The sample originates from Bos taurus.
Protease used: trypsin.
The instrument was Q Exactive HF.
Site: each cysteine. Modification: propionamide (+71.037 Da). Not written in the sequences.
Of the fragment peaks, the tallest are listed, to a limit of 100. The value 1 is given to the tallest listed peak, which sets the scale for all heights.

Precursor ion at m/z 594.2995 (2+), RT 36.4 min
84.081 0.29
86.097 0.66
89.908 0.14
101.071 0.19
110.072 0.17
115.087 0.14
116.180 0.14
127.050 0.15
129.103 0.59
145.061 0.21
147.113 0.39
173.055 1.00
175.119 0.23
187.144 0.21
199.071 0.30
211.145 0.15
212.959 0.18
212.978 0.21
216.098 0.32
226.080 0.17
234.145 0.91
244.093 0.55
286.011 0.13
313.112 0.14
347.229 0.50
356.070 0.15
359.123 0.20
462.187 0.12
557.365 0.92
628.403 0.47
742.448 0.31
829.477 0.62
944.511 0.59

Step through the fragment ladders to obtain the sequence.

Precursor (2+) at m/z 594.2995: neutral mass 1186.584 Da.

y ladder, read from the C-terminal end, beginning with water plus a proton (19.018):
y1 147.113: +128.095 = K
y2 234.145: +87.032 = S
y3 347.229: +113.084 = L/I
y5 557.365: +210.136 = possibly L/I + P (order not shown)
y6 628.403: +71.038 = A
y7 742.448: +114.045 = N
y8 829.477: +87.029 = S
y9 944.511: +115.034 = D
Gap between the last y ion and the whole peptide (MH+): 243.08 = possibly D + Q, or E + N (order not shown)

b ions: N-terminus first, starting mass one proton (1.007):
b2 173.055: +172.048 = possibly D + G (order not shown)
b3 244.093: +71.038 = A
b4 359.123: +115.030 = D

Putting the steps together: [172.048]ADSNA[210.136]LSK. This is not a full sequence. Mass does not tell L from I, so L stands for either.

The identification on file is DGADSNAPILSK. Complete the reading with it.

Gap 172.048 -> DG (172.048)
Gap 210.136 -> PI (210.137)
Whole peptide: calculated 1186.583 Da, measured 1186.584.

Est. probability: 99%
Identified fragments:
* 84.08 = K-NH3 immonium
* 86.10 = L/I immonium
* 129.10 = y_1-H2O
* 145.06 = a_2
* 147.11 = y_1
* 173.06 = b_2
* 211.15 = int. PI
* 216.10 = a_3
* 226.08 = b_3-H2O
* 234.15 = y_2
* 244.09 = b_3
* 347.23 = y_3
* 359.12 = b_4
* 557.37 = y_5
* 628.40 = y_6
* 742.45 = y_7
* 829.48 = y_8
* 944.51 = y_9